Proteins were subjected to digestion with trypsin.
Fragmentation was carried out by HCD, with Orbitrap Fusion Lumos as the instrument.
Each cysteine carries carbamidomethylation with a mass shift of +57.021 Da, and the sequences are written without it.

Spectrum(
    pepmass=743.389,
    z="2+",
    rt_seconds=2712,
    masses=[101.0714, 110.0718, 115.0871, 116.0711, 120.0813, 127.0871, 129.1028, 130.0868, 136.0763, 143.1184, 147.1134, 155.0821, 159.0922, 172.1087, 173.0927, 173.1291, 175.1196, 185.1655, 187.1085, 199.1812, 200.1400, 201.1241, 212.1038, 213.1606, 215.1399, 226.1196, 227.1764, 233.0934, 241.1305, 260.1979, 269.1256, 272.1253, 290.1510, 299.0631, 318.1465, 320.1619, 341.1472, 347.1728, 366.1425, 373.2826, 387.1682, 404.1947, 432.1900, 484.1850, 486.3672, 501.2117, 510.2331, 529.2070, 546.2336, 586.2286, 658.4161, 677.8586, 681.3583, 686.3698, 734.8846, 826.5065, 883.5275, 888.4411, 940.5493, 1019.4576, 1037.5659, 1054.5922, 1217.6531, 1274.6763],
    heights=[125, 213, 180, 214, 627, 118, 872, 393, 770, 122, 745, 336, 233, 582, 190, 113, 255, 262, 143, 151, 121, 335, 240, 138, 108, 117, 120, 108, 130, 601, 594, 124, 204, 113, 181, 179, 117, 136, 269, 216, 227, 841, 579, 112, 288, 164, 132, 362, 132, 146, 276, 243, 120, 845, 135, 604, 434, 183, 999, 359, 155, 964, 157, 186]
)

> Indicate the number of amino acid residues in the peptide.
The peptide is 16 residues long.

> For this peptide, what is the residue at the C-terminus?
Lysine (K).

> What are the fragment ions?
147.1134 = y1 +K, 260.1979 = y2 +L, 373.2826 = y3 +L, 486.3672 = y4 +L, 658.4161 = y6 +GD, 826.5065 = y8 +PA, 883.5275 = y9 +G, 940.5493 = y10 +G, 1054.5922 = y11 +N, 1217.6531 = y12 +Y, 1274.6763 = y13 +G, 686.3698 = y14++ +P, 212.1038 = b3 +GGP, 269.1256 = b4 +G, 432.1900 = b5 +Y, 546.2336 = b6 +N, 129.1028 = y1-H2O, 130.0868 = y1-NH3, 1037.5659 = y11-NH3, 677.8586 = y14-NH3++, 529.2070 = b6-NH3, 586.2286 = b7-NH3, 241.1305 = a4, 404.1947 = a5, 734.8846 = p-NH3++, 127.0871 = int GP-CO, 155.0821 = int GP, 199.1812 = int LL-CO, 226.1196 = int GPA, 227.1764 = int LL, 318.1465 = int PGY, 341.1472 = int PAGD, 136.0763 = imm. Y

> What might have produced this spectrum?
1. GGPGYNGGPAGDLLLK (99%)

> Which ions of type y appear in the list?
y1, y2, y3, y4, y6, y8, y9, y10, y11, y12, y13 and y14.